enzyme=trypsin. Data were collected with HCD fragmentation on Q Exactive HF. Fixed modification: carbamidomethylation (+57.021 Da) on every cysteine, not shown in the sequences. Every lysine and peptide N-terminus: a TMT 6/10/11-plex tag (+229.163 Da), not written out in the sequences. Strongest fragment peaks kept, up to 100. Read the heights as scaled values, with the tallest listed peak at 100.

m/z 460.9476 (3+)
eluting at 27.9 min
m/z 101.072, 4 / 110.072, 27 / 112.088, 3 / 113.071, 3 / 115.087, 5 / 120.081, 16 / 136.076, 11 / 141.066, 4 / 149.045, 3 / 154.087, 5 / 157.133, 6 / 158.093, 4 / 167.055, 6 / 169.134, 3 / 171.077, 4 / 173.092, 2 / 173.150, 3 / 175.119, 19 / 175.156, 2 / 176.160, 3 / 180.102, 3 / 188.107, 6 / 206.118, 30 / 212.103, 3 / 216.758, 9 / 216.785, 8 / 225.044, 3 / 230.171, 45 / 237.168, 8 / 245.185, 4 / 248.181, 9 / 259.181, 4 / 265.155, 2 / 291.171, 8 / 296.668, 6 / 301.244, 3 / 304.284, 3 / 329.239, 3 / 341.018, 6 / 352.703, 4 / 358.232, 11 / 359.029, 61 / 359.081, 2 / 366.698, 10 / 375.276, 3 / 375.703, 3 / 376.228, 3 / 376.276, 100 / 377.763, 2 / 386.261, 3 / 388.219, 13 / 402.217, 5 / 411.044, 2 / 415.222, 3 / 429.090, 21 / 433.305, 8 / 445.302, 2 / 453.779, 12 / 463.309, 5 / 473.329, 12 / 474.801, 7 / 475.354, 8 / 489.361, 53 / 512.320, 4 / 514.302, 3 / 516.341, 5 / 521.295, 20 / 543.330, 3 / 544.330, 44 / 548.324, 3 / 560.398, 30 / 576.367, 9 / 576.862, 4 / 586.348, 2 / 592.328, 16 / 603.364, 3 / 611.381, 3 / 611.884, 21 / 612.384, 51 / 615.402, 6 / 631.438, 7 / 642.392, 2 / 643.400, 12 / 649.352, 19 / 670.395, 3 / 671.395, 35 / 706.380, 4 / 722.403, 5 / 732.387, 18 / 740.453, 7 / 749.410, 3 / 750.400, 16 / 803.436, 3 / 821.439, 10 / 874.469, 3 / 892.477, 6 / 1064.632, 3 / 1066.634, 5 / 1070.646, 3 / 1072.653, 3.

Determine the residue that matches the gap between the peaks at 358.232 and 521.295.
The observed gap, 163.063, agrees with the residue mass of tyrosine (Y), 163.063.

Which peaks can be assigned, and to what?
376.276 = y(1); 489.361 = y(2); 245.185 = y(2)^2+; 560.398 = y(3); 631.438 = y(4); 358.232 = b(1); 521.295 = b(2); 592.328 = b(3); 649.352 = b(4); 750.400 = b(5); 821.439 = b(6); 892.477 = b(7); 732.387 = b(5)-H2O; 803.436 = b(6)-H2O; 874.469 = b(7)-H2O; 722.403 = a(5); 101.072 = imm(Q); 136.076 = imm(Y); 230.171 = tag ion

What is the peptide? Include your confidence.
- QYAGTAALK, secure

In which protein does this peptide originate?
Inositol polyphosphate-5-phosphatase F (Inpp5f, A0A8I5ZLP4), residues 524 to 532.

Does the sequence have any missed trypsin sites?
There are none.

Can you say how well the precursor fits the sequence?
The theoretical m/z is 460.9466, which gives an error of +2.3 ppm.

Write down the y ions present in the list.
y1, y2, y3 and y4.